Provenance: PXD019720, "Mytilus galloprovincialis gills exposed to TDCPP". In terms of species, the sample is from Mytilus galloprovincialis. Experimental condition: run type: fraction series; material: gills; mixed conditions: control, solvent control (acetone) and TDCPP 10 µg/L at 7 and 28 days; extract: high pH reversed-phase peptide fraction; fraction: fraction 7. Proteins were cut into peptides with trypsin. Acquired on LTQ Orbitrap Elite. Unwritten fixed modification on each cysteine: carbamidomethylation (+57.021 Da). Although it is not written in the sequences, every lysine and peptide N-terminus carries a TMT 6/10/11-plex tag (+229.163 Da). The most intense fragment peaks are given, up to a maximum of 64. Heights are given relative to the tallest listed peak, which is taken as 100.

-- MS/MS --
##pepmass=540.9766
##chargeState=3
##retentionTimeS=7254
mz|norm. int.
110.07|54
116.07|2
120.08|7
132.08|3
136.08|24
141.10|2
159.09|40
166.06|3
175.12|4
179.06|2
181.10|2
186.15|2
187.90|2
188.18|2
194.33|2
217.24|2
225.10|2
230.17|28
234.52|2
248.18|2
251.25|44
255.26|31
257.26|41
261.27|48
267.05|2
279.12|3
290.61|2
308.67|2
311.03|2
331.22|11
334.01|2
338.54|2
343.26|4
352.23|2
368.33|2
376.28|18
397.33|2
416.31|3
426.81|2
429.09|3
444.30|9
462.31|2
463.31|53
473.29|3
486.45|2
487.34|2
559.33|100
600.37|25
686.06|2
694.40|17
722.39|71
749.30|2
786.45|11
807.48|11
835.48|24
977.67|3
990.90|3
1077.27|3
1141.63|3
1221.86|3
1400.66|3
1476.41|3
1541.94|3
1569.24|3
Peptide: TIDYIWHSK
Assignment confidence: very high
Modified residues: only the fixed ones
Chemical formula: C71[13C]8H119N15[15N]2O19
Theoretical neutral mass: 1619.9077 Da
Precursor error: +0.2 ppm
Intensity explained: 65%
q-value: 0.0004
Residues whose order the peaks leave open: none
Annotation: [(559.33, "b3"), (722.39, "b4"), (110.07, "H immonium"), (463.31, "y2"), (159.09, "W immonium"), (230.17, "tag ion"), (600.37, "y3"), (136.08, "Y immonium"), (835.48, "b5"), (376.28, "y1"), (694.40, "a4"), (807.48, "a5"), (786.45, "y4"), (331.22, "b1"), (444.30, "b2"), (416.31, "a2"), (225.10, "internal-HS")]